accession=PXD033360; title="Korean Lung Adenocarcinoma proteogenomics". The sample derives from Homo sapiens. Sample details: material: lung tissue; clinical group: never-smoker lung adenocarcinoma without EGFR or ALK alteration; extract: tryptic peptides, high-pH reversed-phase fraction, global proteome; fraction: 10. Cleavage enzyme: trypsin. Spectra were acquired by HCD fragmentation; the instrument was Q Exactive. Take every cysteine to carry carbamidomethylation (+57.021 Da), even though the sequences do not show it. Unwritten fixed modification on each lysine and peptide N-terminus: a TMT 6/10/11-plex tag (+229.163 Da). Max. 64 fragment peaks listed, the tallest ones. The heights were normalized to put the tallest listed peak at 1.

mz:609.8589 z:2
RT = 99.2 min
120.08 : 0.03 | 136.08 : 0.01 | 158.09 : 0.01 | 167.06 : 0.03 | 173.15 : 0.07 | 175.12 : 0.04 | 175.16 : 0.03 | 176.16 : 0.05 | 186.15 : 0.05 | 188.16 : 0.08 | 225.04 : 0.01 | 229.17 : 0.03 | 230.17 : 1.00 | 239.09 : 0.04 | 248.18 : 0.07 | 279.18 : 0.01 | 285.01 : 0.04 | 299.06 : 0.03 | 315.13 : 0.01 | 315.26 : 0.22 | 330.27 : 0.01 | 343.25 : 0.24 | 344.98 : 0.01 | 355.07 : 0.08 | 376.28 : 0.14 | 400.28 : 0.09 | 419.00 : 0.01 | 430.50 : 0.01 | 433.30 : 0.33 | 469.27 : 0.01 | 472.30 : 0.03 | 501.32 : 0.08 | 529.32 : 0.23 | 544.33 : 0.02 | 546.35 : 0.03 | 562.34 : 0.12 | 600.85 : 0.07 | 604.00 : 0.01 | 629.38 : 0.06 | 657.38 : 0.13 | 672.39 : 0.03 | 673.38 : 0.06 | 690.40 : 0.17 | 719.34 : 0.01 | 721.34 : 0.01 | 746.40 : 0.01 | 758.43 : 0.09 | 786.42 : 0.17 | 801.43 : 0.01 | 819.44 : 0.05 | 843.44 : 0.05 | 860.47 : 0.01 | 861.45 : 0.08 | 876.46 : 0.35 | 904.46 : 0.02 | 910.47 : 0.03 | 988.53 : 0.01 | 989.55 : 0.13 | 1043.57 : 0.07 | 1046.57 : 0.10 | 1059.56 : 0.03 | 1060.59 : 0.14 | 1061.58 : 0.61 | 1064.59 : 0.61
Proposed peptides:
  LGEQEGK (almost certain)
Precursor mass error: +0.9 ppm | Share of listed intensity explained: 57% | Bonds covered: 6 of 6 | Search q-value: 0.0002 | Protein match: Importin subunit alpha-7 (KPNA6, O60684) | Taxon: Homo sapiens | Stretches of unproven order: none
Annotation:
120.08 : 0.03 [?] | 136.08 : 0.01 [?] | 158.09 : 0.01 [?] | 167.06 : 0.03 [?] | 173.15 : 0.07 [?] | 175.12 : 0.04 [?] | 175.16 : 0.03 [?] | 176.16 : 0.05 [?] | 186.15 : 0.05 [?] | 188.16 : 0.08 [?] | 225.04 : 0.01 [?] | 229.17 : 0.03 [?] | 230.17 : 1.00 [intact tag] | 239.09 : 0.04 [?] | 248.18 : 0.07 [?] | 279.18 : 0.01 [?] | 285.01 : 0.04 [?] | 299.06 : 0.03 [?] | 315.13 : 0.01 [int GEQ] | 315.26 : 0.22 [a1] | 330.27 : 0.01 [?] | 343.25 : 0.24 [b1] | 344.98 : 0.01 [?] | 355.07 : 0.08 [?] | 376.28 : 0.14 [y1] | 400.28 : 0.09 [b2] | 419.00 : 0.01 [?] | 430.50 : 0.01 [?] | 433.30 : 0.33 [y2] | 469.27 : 0.01 [?] | 472.30 : 0.03 [?] | 501.32 : 0.08 [a3] | 529.32 : 0.23 [b3] | 544.33 : 0.02 [y3-H2O] | 546.35 : 0.03 [?] | 562.34 : 0.12 [y3] | 600.85 : 0.07 [precursor-H2O 2+] | 604.00 : 0.01 [?] | 629.38 : 0.06 [a4] | 657.38 : 0.13 [b4] | 672.39 : 0.03 [y4-H2O] | 673.38 : 0.06 [y4-NH3] | 690.40 : 0.17 [y4] | 719.34 : 0.01 [?] | 721.34 : 0.01 [?] | 746.40 : 0.01 [?] | 758.43 : 0.09 [a5] | 786.42 : 0.17 [b5] | 801.43 : 0.01 [y5-H2O] | 819.44 : 0.05 [y5] | 843.44 : 0.05 [b6] | 860.47 : 0.01 [?] | 861.45 : 0.08 [?] | 876.46 : 0.35 [y6] | 904.46 : 0.02 [?] | 910.47 : 0.03 [?] | 988.53 : 0.01 [?] | 989.55 : 0.13 [?] | 1043.57 : 0.07 [?] | 1046.57 : 0.10 [?] | 1059.56 : 0.03 [?] | 1060.59 : 0.14 [?] | 1061.58 : 0.61 [?] | 1064.59 : 0.61 [?]